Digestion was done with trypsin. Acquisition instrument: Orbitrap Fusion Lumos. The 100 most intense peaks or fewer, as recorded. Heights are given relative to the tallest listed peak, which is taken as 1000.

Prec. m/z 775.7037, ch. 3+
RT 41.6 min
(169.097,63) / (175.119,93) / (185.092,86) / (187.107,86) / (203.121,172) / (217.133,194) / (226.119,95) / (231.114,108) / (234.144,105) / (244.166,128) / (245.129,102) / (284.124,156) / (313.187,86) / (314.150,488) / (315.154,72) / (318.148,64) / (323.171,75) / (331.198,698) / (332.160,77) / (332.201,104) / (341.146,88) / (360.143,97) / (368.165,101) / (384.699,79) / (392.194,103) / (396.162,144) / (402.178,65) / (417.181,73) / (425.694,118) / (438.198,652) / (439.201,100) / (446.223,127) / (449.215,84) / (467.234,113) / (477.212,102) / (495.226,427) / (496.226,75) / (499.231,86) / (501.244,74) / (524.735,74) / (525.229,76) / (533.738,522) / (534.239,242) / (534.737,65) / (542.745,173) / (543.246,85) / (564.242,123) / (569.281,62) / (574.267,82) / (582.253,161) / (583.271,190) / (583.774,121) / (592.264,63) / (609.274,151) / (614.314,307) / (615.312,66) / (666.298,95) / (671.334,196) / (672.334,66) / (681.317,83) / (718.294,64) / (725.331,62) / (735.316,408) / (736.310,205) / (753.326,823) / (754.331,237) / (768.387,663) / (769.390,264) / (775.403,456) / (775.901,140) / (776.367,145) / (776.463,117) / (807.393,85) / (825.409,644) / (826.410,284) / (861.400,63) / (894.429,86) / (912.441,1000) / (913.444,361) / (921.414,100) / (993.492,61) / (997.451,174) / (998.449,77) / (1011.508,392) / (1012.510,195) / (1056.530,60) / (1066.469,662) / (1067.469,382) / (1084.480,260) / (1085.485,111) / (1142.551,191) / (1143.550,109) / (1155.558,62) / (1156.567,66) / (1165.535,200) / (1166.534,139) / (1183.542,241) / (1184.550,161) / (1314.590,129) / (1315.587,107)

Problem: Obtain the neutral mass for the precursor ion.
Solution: In daltons, 2324.089, from (m/z − 1.00728) × 3.

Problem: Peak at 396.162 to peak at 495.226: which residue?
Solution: Measured gap 99.064 versus residue mass 99.068: a match to valine (V).

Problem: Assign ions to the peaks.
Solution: 234.144 is y(2) +SK, 331.198 is y(3) +P, 446.223 is y(4) +D, 614.314 is y(6) +PA, 671.334 is y(7) +G, 768.387 is y(8) +P, 384.699 is y(8)++, 825.409 is y(9) +G, 912.441 is y(10) +S, 1011.508 is y(11) +V, 1142.551 is y(12) +M, 396.162 is b(4), 495.226 is b(5) +V, 609.274 is b(6) +N, 666.298 is b(7) +G, 753.326 is b(8) +S, 425.694 is b(9)++ +P, 997.451 is b(10) +F, 499.231 is b(10)++, 1084.480 is b(11) +S, 542.745 is b(11)++, 1183.542 is b(12) +V, 1314.590 is b(13) +M, 313.187 is y(3)-H2O, 807.393 is y(9)-H2O, 894.429 is y(10)-H2O, 993.492 is y(11)-H2O, 735.316 is b(8)-H2O, 368.165 is b(8)-H2O++, 417.181 is b(9)-NH3++, 1066.469 is b(11)-H2O, 533.738 is b(11)-H2O++, 1165.535 is b(12)-H2O, 583.271 is b(12)-H2O++, 467.234 is a(5), 725.331 is a(8), 1155.558 is a(12), 169.097 is internal PA, 185.092 is internal SP, 187.107 is internal SV, 203.121 is internal VM-CO, 217.133 is internal PF-CO, 226.119 is internal GPA, 231.114 is internal VM, 245.129 is internal PF, 284.124 is internal PAD, 314.150 is internal SPF-H2O, 318.148 is internal SVM, 323.171 is internal PGPA, 332.160 is internal SPF, 341.146 is internal GPAD, 438.198 is internal PGPAD, 315.154 is internal SPF-H2O isotope, 332.201 is y(3) isotope, 439.201 is internal PGPAD isotope, 496.226 is b(5) isotope, 534.239 is b(11)-H2O++ isotope, 534.737 is b(11)-H2O++ 2nd isotope, 543.246 is b(11)++ isotope, 583.774 is b(12)-H2O++ isotope, 615.312 is y(6) isotope, 672.334 is y(7) isotope, 754.331 is b(8) isotope, 769.390 is y(8) isotope, 826.410 is y(9) isotope, 913.444 is y(10) isotope, 998.449 is b(10) isotope, 1012.510 is y(11) isotope, 1067.469 is b(11)-H2O isotope, 1085.485 is b(11) isotope, 1143.550 is y(12) isotope, 1156.567 is a(12) isotope, 1166.534 is b(12)-H2O isotope, 1184.550 is b(12) isotope, 1315.587 is b(13) isotope

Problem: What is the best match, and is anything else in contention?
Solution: SGNHVNGSPFSVMVSGPGPADPSK (99%)

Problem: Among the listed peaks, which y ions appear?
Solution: y2, y3, y4, y6, y7, y8, y9, y10, y11 and y12.

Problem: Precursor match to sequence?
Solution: Calculation gives m/z 775.7025, hence an error of +1.6 ppm.